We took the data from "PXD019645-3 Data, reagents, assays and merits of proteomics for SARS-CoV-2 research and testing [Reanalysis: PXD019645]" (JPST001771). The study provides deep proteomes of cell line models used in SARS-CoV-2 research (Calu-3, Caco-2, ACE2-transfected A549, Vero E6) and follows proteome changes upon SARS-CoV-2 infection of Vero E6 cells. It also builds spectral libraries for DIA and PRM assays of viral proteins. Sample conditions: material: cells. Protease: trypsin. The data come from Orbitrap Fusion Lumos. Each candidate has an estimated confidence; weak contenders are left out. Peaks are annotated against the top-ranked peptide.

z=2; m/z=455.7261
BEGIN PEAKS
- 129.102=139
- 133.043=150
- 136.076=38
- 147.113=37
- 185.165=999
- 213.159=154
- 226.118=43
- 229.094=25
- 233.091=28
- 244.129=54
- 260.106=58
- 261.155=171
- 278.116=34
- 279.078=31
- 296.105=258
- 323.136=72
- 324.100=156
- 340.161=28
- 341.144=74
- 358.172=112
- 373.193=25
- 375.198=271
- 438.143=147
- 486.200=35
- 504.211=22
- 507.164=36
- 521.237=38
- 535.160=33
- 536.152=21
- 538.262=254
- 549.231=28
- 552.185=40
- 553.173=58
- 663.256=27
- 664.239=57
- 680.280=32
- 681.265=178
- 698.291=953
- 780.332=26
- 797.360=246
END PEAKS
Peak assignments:
y1: 147.113
y2: 261.155
y3: 375.198
y4: 538.262
y5: 698.291
y6: 797.360
b2: 213.159
b3: 373.193
y1-H2O: 129.102
y2-NH3: 244.129
y3-NH3: 358.172
y4-NH3: 521.237
y5-NH3: 681.265
y6-NH3: 780.332
a2: 185.165
internal-NN: 229.094
internal-VC[Carbamidomethyl]: 260.106
internal-C[Carbamidomethyl]Y-CO: 296.105
internal-C[Carbamidomethyl]Y: 324.100
internal-C[Carbamidomethyl]YN: 438.143
internal-C[Carbamidomethyl]YNN: 552.185
imm(C(cam)): 133.043
imm(Y): 136.076
ID: LVC[Carbamidomethyl]YNNK
Probability: 99%
Modified residues: carbamidomethylation on C3
Elemental formula: C39H63N11O12S
Theoretical neutral mass: 909.4378 Da
Mass error: -0.2 ppm
Explained intensity: 87%
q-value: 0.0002
Measured neutral mass: 909.438 Da
Order not shown by the fragments: none